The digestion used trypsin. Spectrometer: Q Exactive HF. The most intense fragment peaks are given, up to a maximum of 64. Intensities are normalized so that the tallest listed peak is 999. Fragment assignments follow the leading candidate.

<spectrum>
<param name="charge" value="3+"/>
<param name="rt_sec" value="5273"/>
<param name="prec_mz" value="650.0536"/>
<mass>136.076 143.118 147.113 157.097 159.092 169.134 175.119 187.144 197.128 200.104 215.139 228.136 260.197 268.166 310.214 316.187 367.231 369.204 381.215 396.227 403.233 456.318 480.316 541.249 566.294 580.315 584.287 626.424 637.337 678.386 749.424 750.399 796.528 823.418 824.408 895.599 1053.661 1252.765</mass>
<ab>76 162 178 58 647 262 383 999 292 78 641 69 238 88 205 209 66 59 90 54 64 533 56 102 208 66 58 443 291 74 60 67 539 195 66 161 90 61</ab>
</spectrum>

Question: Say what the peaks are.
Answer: 147.113 [y(1)+], 260.197 [y(2)+], 456.318 [y(4)+], 626.424 [y(6)+], 796.528 [y(8)+], 895.599 [y(9)+], 1053.661 [y(11)+], 1252.765 [y(13)+], 215.139 [b(2)+], 316.187 [b(3)+], 197.128 [b(2)-H2O+], 678.386 [b(7)-H2O+], 749.424 [b(8)-H2O+], 187.144 [a(2)+], 157.097 [int VG], 200.104 [int AQ], 228.136 [int AVG], 268.166 [int PVA], 310.214 [int LPV], 367.231 [int GLPV], 381.215 [int PSPV], 396.227 [int PVAQ]

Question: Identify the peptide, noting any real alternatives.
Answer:
1. TLTPSPVAQSAVGLGLPVIK (99%)

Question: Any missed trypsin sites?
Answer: No missed sites.

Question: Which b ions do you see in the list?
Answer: b2 and b3.

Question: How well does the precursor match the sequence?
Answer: Calc. m/z 650.0541, error -0.8 ppm.

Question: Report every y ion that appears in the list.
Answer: y1, y2, y4, y6, y8, y9, y11 and y13.